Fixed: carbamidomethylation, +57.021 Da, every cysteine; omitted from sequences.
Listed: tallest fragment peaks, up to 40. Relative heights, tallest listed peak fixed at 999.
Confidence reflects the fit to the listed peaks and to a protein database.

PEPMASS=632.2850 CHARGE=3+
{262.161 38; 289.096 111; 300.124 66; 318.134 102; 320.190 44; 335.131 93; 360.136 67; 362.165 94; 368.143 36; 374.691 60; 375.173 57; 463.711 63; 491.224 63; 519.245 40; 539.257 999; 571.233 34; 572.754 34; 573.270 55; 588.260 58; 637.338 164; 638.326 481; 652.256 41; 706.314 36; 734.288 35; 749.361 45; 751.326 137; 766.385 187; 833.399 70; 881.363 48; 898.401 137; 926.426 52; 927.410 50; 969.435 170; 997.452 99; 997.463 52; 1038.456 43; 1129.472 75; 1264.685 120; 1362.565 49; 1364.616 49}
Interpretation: TSEVNGYFACQVGYGSR, probability 99%
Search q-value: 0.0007 | Protein: Large ribosomal subunit protein uL3m (MRPL9, P31334) | Location: 97-113 | Protein's organism: Saccharomyces cerevisiae | Precursor neutral mass: 1893.833 Da | Residues the ladder does not order: T1-E3, V4-N5, G13-R17
Peaks accounted for: 539.26 y5; 638.33 y6; 766.39 y7; 969.44 b9; 751.33 b7; 898.40 b8; 289.10 internal CQ; 318.13 b3; 997.45 y9; 1129.47 b10; 360.14 internal ACQ; 300.12 b3-H2O; 463.71 y8++; 374.69 y7-H2O++; 588.26 b6; 926.43 y8; 1364.62 y12; 881.36 b8-NH3; 749.36 y7-NH3; 734.29 b7-NH3; 572.75 y10++; 571.23 b6-NH3

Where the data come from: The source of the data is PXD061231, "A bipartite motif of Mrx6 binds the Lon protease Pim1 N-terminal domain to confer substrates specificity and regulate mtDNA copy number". In terms of species, the sample is from Saccharomyces cerevisiae. Conditions of this sample: material: mitochondria. Proteolysis was carried out with trypsin. Note that the instrument was impact II. Multiply charged fragments may be listed at their singly charged m/z, since the data were charge-deconvoluted.